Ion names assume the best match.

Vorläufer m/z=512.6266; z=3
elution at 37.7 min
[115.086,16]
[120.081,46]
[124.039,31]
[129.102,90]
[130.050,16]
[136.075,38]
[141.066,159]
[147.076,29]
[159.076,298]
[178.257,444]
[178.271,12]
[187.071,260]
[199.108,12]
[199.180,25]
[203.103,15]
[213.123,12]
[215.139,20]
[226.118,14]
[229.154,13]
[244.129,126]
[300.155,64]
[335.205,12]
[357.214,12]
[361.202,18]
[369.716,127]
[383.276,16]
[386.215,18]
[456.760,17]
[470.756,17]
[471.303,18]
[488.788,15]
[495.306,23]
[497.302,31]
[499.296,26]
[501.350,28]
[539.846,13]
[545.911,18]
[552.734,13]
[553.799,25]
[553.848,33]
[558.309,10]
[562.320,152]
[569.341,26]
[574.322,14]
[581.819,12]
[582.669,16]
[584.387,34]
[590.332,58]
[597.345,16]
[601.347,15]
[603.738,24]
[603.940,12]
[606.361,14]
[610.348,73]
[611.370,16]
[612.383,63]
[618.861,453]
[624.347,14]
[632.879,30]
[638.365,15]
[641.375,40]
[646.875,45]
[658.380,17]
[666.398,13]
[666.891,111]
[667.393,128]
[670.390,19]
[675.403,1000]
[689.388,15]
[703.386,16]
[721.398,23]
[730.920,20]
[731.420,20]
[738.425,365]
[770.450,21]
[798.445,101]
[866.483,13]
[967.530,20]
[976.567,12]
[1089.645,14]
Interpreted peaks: 130.050 y1-NH3 | 147.076 y1 | 159.076 a2 | 187.071 b2 | 226.118 y2-H2O | 244.129 y2 | 300.155 b3 | 357.214 y3 | 361.202 y6-NH3^2 | 369.716 y6^2 | 383.276 internal LIR | 386.215 internal RTQ | 495.306 y4-H2O | 499.296 internal IRTQ | 562.320 y9^2 | 569.341 b5 | 581.819 b10-NH3^2 | 590.332 b10^2 | 610.348 y10-NH3^2 | 618.861 y10^2 | 624.347 y5-NH3 | 638.365 b11-NH3^2 | 641.375 y5 | 646.875 b11^2 | 666.398 y11-H2O^2 | 666.891 y11-NH3^2 | 667.393 y11-NH3^2 M+1 | 670.390 b6 | 675.403 y11^2 | 721.398 y6-NH3 | 730.920 y12-H2O^2 | 731.420 y12-H2O^2 M+1 | 738.425 y6 | 770.450 a7 | 798.445 b7 | 866.483 y7 | 967.530 y8
ID: GELIRTQPQRLPQ
How sure: firm
Molecular formula: C66H114N22O20
Monoisotopic mass: 1534.8580 Da
Explained intensity: 71%
Cleavages seen: 10 of 12
Protein: MyoD family inhibitor domain-containing protein (MDFIC, Q9P1T7)
Position in protein: 68-80
Taxon: Homo sapiens
Neutral mass: 1534.858 Da

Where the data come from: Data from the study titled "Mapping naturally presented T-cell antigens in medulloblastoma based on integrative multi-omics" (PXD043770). The sample was sourced from Homo sapiens. The sample: material: brain tumor tissue; clinical group: medulloblastoma; extract: HLA class II immunoprecipitation (Tü39 and L243). No digest: the peptides were measured without adding a protease. Instrument and fragmentation method: Orbitrap Fusion Lumos, HCD.